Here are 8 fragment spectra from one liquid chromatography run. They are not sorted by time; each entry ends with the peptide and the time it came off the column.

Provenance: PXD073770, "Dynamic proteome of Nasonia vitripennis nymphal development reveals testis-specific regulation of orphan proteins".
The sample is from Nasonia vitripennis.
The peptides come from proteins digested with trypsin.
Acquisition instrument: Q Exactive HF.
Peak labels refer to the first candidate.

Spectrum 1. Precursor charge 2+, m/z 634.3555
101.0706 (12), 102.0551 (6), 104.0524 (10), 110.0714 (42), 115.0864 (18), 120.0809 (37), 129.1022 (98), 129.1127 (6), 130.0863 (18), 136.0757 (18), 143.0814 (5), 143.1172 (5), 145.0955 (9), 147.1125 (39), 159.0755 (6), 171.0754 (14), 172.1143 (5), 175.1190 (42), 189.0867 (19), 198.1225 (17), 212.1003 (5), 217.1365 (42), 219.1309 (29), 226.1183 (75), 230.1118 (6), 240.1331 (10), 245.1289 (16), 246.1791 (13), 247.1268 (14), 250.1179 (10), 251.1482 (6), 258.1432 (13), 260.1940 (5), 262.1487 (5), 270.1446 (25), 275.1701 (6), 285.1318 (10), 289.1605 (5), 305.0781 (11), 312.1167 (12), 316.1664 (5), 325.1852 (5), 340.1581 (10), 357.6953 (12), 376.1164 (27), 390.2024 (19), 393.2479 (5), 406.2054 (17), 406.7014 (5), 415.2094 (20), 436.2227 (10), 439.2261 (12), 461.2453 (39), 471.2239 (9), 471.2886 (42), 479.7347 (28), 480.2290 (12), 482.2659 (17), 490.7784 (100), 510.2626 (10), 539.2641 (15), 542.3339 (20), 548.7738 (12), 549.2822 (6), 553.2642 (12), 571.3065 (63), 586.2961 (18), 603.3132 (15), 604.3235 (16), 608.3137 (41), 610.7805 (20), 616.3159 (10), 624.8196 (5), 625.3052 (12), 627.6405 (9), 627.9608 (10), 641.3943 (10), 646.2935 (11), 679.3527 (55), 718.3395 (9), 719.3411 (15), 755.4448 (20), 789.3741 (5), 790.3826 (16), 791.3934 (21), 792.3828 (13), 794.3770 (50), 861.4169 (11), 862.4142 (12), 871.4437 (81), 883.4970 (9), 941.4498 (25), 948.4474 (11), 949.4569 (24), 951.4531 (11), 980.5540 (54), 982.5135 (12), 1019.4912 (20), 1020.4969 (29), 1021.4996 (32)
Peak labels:
- 101.0706: imm(Q)
- 129.1022: y1-H2O
- 130.0863: y1-NH3
- 147.1125: y1
- 171.0754: b2-H2O
- 189.0867: b2
- 258.1432: y2-NH3
- 270.1446: b3-H2O
- 275.1701: y2
- 325.1852: internal-VPQ
- 340.1581: internal-PQN
- 439.2261: internal-VPQN
- 471.2886: y4
- 482.2659: y9-NH3++
- 490.7784: y9++
- 510.2626: internal-PQNVA
- 542.3339: y5
- 641.3943: y6
- 755.4448: y7
- 883.4970: y8
- 980.5540: y9
Plausible peptides: {"TSVPQNVAPVQK": 0.99}
Elution time: 29.4 minutes

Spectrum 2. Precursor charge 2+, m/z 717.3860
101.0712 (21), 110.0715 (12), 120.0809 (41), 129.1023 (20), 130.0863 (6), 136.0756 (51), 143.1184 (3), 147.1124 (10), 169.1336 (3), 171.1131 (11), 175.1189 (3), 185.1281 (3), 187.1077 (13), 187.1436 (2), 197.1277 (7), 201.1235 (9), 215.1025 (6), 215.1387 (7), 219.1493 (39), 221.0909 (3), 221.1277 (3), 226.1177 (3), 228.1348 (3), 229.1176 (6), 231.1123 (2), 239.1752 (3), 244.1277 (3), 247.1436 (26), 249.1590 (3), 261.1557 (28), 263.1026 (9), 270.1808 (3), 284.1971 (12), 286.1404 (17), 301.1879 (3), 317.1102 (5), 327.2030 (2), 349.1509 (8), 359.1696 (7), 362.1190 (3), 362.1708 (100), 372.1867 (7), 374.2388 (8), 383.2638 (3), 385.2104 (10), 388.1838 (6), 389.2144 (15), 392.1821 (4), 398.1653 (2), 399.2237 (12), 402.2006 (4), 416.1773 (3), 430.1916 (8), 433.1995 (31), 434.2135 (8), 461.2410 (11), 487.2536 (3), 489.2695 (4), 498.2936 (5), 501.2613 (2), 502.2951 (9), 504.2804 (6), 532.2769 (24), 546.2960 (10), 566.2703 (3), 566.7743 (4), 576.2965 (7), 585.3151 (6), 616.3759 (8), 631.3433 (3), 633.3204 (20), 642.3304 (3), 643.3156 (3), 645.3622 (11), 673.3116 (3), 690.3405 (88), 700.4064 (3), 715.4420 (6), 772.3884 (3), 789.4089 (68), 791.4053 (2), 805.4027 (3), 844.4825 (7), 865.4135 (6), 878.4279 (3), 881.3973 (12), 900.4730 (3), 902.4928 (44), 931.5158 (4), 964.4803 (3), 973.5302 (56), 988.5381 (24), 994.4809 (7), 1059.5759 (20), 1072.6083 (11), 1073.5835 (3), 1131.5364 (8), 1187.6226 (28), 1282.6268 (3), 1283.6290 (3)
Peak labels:
- 120.0809: imm(F)
- 129.1023: y1-H2O
- 130.0863: y1-NH3
- 143.1184: internal-VA-CO
- 147.1124: y1
- 171.1131: internal-VA
- 185.1281: internal-AI
- 187.1077: internal-DV-CO
- 201.1235: internal-DI-CO
- 215.1025: internal-DV
- 219.1493: a2
- 228.1348: internal-IN
- 229.1176: internal-DI
- 244.1277: y2-NH3
- 247.1436: b2
- 261.1557: y2
- 263.1026: internal-FD
- 270.1808: internal-IVG
- 284.1971: internal-VAI
- 286.1404: internal-DVA
- 317.1102: internal-GGSD
- 327.2030: internal-IVGG
- 362.1708: b3
- 374.2388: y3
- 383.2638: internal-VAIV
- 399.2237: internal-DVAI
- 430.1916: internal-SDIN
- 461.2410: b4
- 489.2695: y4
- 504.2804: a5
- 532.2769: b5
- 576.2965: y5
- 585.3151: y12-H2O++
- 633.3204: y6
- 645.3622: b6
- 673.3116: y7-NH3
- 690.3405: y7
- 772.3884: y8-NH3
- 789.4089: y8
- 902.4928: y9
- 973.5302: y10
- 1072.6083: y11
- 1187.6226: y12
Plausible peptides: {"VFDVAIVGGSDINK": 0.99}
Likely interfering peptide: YGQYIDYIHISDQYSGPK/3 at m/z 716.34, with b2 221.0909, y3 301.1879, b3 349.1509, y8 881.3973, y9 994.4809, y10 1131.5364
Elution time: 67.5 minutes

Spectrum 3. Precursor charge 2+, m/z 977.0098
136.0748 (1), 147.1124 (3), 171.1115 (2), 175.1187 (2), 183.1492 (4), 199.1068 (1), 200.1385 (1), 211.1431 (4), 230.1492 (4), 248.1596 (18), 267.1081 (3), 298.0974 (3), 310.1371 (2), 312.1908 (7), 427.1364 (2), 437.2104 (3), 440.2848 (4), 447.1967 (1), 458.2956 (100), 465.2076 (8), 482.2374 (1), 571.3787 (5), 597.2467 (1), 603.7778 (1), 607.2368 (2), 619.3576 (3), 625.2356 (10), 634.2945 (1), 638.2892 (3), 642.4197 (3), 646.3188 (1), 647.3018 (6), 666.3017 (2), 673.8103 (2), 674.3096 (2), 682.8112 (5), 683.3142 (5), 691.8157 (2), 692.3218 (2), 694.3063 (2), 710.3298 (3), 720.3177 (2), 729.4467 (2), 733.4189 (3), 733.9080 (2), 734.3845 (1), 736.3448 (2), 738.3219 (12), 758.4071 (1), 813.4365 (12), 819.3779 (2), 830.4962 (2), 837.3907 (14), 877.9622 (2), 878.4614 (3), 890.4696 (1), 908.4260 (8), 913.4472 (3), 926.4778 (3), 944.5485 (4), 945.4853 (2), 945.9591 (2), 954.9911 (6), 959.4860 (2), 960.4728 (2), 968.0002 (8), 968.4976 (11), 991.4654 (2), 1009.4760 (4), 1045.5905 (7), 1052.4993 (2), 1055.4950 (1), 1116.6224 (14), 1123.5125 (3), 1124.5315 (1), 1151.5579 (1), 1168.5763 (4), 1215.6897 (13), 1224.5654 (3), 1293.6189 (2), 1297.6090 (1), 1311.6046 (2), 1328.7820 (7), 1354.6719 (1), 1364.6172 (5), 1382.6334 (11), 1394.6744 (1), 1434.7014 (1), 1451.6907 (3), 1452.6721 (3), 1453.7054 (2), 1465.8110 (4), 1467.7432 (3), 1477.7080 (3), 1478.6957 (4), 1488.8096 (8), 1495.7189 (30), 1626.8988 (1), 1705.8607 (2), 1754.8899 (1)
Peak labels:
- 147.1124: y1
- 171.1115: a2
- 183.1492: internal-IP-CO
- 199.1068: b2
- 211.1431: internal-IP
- 230.1492: y2-H2O
- 248.1596: y2
- 267.1081: internal-EH
- 298.0974: internal-HC[Carbamidomethyl]
- 310.1371: b3-H2O
- 312.1908: internal-PIT
- 427.1364: internal-EHC[Carbamidomethyl]
- 437.2104: a4
- 440.2848: y4-H2O
- 447.1967: b4-H2O
- 458.2956: y4
- 465.2076: b4
- 571.3787: y5
- 597.2467: a5
- 603.7778: b11-H2O++
- 625.2356: b5
- 642.4197: y6
- 647.3018: b12-H2O++
- 682.8112: b13-H2O++
- 683.3142: b13-NH3++
- 691.8157: b13++
- 692.3218: b13++ 13C
- 710.3298: a6
- 720.3177: b6-H2O
- 729.4467: y7
- 736.3448: internal-PEHC[Carbamidomethyl]IV
- 738.3219: b6
- 813.4365: y15++
- 819.3779: b7-H2O
- 830.4962: y8
- 837.3907: b7
- 877.9622: y16++
- 878.4614: y16++ 13C
- 908.4260: b8
- 926.4778: y17++
- 944.5485: y9
- 968.0002: p-H2O++
- 968.4976: p-NH3++
- 991.4654: b9-H2O
- 1009.4760: b9
- 1045.5905: y10
- 1116.6224: y11
- 1123.5125: b10
- 1215.6897: y12
- 1224.5654: b11
- 1311.6046: b12
- 1328.7820: y13
- 1364.6172: b13-H2O
- 1382.6334: b13
- 1477.7080: b14-H2O
- 1478.6957: b14-NH3
- 1488.8096: y14
- 1495.7189: b14
- 1705.8607: b16
- 1754.8899: y16
Plausible peptides: {"TPEHC[Carbamidomethyl]IVATNTSAIPITK": 0.99}
Elution time: 44.8 minutes

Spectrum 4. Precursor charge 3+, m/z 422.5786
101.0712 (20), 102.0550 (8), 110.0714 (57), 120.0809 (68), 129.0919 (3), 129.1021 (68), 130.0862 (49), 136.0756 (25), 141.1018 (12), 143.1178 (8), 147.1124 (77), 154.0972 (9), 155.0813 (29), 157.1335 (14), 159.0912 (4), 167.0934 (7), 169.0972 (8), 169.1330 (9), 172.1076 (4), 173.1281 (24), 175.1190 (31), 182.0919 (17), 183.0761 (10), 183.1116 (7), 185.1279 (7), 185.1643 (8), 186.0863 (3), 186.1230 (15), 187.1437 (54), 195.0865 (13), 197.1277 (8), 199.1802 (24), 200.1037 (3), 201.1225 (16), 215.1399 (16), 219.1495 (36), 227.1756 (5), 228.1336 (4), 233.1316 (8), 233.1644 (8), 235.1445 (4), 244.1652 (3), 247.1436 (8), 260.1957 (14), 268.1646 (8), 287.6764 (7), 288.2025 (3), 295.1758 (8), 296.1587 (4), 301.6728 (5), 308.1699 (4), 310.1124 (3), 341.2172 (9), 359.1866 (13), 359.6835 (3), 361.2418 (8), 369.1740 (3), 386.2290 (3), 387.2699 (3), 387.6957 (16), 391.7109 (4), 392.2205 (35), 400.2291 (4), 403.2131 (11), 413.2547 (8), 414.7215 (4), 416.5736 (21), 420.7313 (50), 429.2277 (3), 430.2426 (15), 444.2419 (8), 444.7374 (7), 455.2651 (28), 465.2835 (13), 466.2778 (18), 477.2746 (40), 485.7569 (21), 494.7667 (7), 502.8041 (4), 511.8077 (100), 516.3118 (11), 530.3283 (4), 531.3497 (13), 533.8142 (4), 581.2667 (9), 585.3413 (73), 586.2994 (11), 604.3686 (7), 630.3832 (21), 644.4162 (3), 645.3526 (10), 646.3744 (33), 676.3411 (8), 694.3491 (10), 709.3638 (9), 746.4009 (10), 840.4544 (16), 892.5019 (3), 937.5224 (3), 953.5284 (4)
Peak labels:
- 101.0712: a1
- 110.0714: imm(H)
- 129.1021: y1-H2O
- 130.0862: y1-NH3
- 147.1124: y1
- 172.1076: a2
- 182.0919: b2-H2O
- 183.0761: b2-NH3
- 200.1037: b2
- 260.1957: y2
- 295.1758: b3-H2O
- 296.1587: b3-NH3
- 301.6728: b6-H2O++
- 308.1699: internal-LGH
- 310.1124: internal-GHD
- 359.1866: b7-H2O++
- 361.2418: y3
- 387.6957: b8-H2O++
- 392.2205: y7++
- 416.5736: p-H2O+++
- 420.7313: y8++
- 444.2419: b9-H2O++
- 465.2835: b5-H2O
- 477.2746: y9++
- 494.7667: b10-H2O++
- 531.3497: y5
- 533.8142: y10++
- 646.3744: y6
- 840.4544: y8
Plausible peptides: {"QAILGHDGLTIK": 0.99}
Elution time: 44.4 minutes

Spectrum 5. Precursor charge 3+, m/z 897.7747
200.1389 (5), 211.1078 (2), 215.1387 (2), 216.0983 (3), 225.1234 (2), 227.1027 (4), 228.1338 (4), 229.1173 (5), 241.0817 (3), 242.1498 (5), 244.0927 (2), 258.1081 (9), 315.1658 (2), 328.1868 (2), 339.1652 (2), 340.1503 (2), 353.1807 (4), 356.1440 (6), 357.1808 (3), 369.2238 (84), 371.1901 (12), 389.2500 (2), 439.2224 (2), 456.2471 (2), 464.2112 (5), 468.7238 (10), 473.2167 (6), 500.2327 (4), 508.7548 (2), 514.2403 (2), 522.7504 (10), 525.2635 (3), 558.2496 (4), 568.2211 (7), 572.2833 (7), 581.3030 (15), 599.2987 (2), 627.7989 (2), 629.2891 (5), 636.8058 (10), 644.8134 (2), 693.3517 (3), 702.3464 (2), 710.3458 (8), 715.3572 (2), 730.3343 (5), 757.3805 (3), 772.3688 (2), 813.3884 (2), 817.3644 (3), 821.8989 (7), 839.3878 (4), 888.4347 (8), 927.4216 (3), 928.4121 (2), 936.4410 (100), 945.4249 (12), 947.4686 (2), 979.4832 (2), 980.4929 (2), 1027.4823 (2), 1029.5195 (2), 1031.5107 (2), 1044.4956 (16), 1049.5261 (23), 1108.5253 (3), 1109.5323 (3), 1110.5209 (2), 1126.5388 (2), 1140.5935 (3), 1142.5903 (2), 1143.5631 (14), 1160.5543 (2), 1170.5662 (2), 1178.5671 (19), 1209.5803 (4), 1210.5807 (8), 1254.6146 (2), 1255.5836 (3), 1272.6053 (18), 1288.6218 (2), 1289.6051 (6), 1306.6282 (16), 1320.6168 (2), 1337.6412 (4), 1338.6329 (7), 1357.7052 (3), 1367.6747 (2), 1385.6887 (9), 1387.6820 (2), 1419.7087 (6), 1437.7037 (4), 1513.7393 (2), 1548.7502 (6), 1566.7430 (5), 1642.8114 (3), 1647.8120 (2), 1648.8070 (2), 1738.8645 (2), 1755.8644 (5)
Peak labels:
- 200.1389: internal-QV-CO
- 211.1078: internal-VE-H2O
- 216.0983: a2
- 227.1027: internal-PE
- 228.1338: internal-QV
- 229.1173: internal-VE
- 242.1498: internal-IQ
- 244.0927: b2
- 258.1081: internal-QE
- 315.1658: internal-EKG
- 328.1868: internal-VVE
- 353.1807: internal-EIQ-H2O
- 356.1440: internal-PEE
- 369.2238: y3
- 371.1901: internal-EIQ
- 456.2471: internal-QVVE
- 464.2112: b9-H2O++
- 468.7238: y8++
- 473.2167: b9++
- 500.2327: internal-EIQE
- 514.2403: b10-NH3++
- 522.7504: b10++
- 525.2635: y9++
- 558.2496: b5
- 568.2211: internal-PEEPD
- 572.2833: b11++
- 581.3030: y5
- 627.7989: b12-H2O++
- 629.2891: b6
- 636.8058: b12++
- 644.8134: y11-H2O++
- 693.3517: b13++
- 710.3458: y6
- 730.3343: b7
- 757.3805: b14++
- 813.3884: b15-NH3++
- 817.3644: b8
- 821.8989: b15++
- 839.3878: y7
- 927.4216: b9-H2O
- 936.4410: y8
- 945.4249: b9
- 1031.5107: y9-H2O
- 1044.4956: b10
- 1049.5261: y9
- 1126.5388: b11-NH3
- 1143.5631: b11
- 1178.5671: y10
- 1210.5807: b22++
- 1255.5836: b12-NH3
- 1272.6053: b12
- 1288.6218: y11-H2O
- 1289.6051: y11-NH3
- 1306.6282: y11
- 1367.6747: b13-H2O
- 1385.6887: b13
- 1419.7087: y12
- 1513.7393: b14
- 1548.7502: y13
- 1647.8120: y14
- 1648.8070: y14 13C
- 1755.8644: b16
Plausible peptides: {"NEKGEATSQVVEIQELPEEPDPPR": 0.99}
Elution time: 56.4 minutes

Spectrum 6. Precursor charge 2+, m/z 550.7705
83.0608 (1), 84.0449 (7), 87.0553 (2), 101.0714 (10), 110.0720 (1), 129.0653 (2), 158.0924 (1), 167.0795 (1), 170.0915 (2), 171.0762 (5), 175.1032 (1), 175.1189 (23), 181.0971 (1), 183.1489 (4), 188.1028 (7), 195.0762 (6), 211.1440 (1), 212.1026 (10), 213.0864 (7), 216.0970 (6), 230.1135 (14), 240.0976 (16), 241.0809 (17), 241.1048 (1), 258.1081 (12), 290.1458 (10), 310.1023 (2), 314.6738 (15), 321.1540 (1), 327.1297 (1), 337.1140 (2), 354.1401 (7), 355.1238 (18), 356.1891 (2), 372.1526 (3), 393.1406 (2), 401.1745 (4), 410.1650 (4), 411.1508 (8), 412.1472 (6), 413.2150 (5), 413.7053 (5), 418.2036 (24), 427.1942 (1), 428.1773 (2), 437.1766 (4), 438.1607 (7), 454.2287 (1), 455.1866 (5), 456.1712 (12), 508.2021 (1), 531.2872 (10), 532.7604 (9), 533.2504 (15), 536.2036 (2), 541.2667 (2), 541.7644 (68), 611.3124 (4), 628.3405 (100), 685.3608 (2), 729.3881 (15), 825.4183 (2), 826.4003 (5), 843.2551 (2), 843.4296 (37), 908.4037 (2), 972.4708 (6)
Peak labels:
- 84.0449: imm(E-H2O)
- 87.0553: imm(N)
- 101.0714: a1
- 158.0924: y1-NH3
- 175.1189: y1
- 183.1489: internal-PI-CO
- 188.1028: internal-NT-CO
- 211.1440: internal-PI
- 216.0970: internal-NT
- 230.1135: a2
- 240.0976: b2-H2O
- 241.0809: b2-NH3
- 258.1081: b2
- 290.1458: y2
- 314.6738: y5++
- 354.1401: b3-H2O
- 355.1238: b3-NH3
- 356.1891: y6-H2O++
- 372.1526: b3
- 401.1745: y3-NH3
- 413.2150: y7-H2O++
- 413.7053: y7-NH3++
- 418.2036: y3
- 454.2287: internal-PIQD
- 455.1866: b4-H2O
- 456.1712: b4-NH3
- 531.2872: y4
- 541.7644: p-H2O++
- 611.3124: y5-NH3
- 628.3405: y5
- 729.3881: y6
- 825.4183: y7-H2O
- 826.4003: y7-NH3
- 843.4296: y7
- 908.4037: b8-H2O
- 972.4708: y8
Plausible peptides: {"QENTPIQDR": 0.99}
Elution time: 17.5 minutes

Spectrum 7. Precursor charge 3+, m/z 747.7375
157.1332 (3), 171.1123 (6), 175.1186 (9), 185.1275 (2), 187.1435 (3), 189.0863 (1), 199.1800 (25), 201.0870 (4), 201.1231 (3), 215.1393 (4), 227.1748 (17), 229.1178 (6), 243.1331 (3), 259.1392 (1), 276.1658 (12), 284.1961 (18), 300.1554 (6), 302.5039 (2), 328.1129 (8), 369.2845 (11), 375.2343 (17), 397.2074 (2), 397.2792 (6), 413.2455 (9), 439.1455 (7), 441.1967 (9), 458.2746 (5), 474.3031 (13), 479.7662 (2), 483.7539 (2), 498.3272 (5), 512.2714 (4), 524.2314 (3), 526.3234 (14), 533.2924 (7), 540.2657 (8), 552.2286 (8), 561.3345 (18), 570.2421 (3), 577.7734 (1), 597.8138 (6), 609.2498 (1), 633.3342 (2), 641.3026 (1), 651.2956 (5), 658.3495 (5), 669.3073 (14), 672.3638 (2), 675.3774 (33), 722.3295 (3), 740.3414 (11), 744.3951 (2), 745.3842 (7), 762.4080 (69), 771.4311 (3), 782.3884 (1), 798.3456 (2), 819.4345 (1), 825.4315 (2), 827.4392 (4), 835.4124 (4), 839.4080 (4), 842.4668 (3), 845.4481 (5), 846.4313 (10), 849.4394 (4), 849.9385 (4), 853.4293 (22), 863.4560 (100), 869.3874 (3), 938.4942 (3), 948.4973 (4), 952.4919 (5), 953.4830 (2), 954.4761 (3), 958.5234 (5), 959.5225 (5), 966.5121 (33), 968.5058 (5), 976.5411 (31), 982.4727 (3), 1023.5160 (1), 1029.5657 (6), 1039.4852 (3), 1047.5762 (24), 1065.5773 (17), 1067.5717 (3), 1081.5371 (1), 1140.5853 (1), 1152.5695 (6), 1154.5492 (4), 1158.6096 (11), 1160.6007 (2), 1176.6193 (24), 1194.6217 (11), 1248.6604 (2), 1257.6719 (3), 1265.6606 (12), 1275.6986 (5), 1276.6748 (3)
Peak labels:
- 157.1332: internal-AL-CO
- 171.1123: internal-LG
- 175.1186: y1
- 185.1275: internal-AL
- 187.1435: internal-LT-CO
- 189.0863: internal-TS
- 199.1800: a2
- 201.0870: internal-EA
- 201.1231: internal-VT
- 215.1393: internal-LT
- 227.1748: b2
- 229.1178: internal-DL
- 243.1331: internal-IE
- 259.1392: y2-NH3
- 276.1658: y2
- 284.1961: b3
- 300.1554: internal-GIE
- 328.1129: internal-PDD
- 369.2845: a4
- 375.2343: y3
- 397.2074: internal-GIEP
- 397.2792: b4
- 441.1967: internal-PDDL
- 474.3031: y4
- 479.7662: y9-H2O++
- 498.3272: a5
- 526.3234: b5
- 540.2657: internal-PDDLV
- 561.3345: y5
- 658.3495: y6-NH3
- 669.3073: internal-PDDLVE
- 675.3774: y6
- 744.3951: y7-H2O
- 745.3842: y7-NH3
- 762.4080: y7
- 825.4315: a8
- 835.4124: b8-H2O
- 845.4481: y8-H2O
- 846.4313: y8-NH3
- 849.4394: y16-H2O++
- 849.9385: y16-H2O++ 13C
- 853.4293: b8
- 863.4560: y8
- 948.4973: b9-H2O
- 958.5234: y9-H2O
- 959.5225: y9-NH3
- 966.5121: b9
- 976.5411: y9
- 1029.5657: y10-H2O
- 1047.5762: y10
- 1065.5773: b10
- 1158.6096: y11-H2O
- 1176.6193: y11
- 1194.6217: b11
- 1257.6719: y12-H2O
- 1265.6606: b12
- 1275.6986: y12
Plausible peptides: {"LLGIEPDDLVEALTSNSVVTR": 0.99}
Elution time: 89.5 minutes

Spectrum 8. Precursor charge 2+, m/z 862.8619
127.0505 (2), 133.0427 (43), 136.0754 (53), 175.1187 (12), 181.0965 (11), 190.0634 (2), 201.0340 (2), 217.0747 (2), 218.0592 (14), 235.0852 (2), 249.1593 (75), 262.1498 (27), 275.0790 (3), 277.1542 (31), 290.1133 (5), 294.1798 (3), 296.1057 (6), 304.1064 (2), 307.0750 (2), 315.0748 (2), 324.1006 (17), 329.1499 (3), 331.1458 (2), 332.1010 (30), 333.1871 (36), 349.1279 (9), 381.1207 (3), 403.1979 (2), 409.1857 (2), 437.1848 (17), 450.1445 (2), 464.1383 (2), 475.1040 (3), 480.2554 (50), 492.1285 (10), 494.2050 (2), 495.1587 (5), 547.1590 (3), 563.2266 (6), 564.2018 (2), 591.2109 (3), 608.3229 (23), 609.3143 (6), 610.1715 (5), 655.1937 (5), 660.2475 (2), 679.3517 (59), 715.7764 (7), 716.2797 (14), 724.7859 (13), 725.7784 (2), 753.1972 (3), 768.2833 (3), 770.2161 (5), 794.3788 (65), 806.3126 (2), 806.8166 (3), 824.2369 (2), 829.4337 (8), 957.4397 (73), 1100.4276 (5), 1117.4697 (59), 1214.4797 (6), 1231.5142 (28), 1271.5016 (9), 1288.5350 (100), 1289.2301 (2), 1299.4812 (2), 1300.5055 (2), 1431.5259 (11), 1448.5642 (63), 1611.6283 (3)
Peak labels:
- 133.0427: imm(C(cam))
- 136.0754: imm(Y)
- 175.1187: y1
- 190.0634: internal-C[Carbamidomethyl]G-CO
- 218.0592: internal-C[Carbamidomethyl]G
- 249.1593: a2
- 262.1498: y2
- 275.0790: internal-NC[Carbamidomethyl]
- 277.1542: b2
- 296.1057: internal-YC[Carbamidomethyl]-CO
- 324.1006: internal-YC[Carbamidomethyl]
- 332.1010: internal-C[Carbamidomethyl]GN
- 333.1871: y3
- 381.1207: internal-YC[Carbamidomethyl]G
- 409.1857: a3
- 437.1848: b3
- 480.2554: y4
- 492.1285: internal-C[Carbamidomethyl]GNC[Carbamidomethyl]
- 494.2050: b4
- 679.3517: y6
- 715.7764: y12-H2O++
- 716.2797: y12-NH3++
- 724.7859: y12++
- 768.2833: b6
- 794.3788: y7
- 806.3126: y13++
- 806.8166: y13++ 13C
- 957.4397: y8
- 1117.4697: y9
- 1214.4797: y10-NH3
- 1231.5142: y10
- 1271.5016: y11-NH3
- 1288.5350: y11
- 1431.5259: y12-NH3
- 1448.5642: y12
- 1611.6283: y13
Plausible peptides: {"IYC[Carbamidomethyl]GNC[Carbamidomethyl]YDAQFASR": 0.99}
Elution time: 45.4 minutes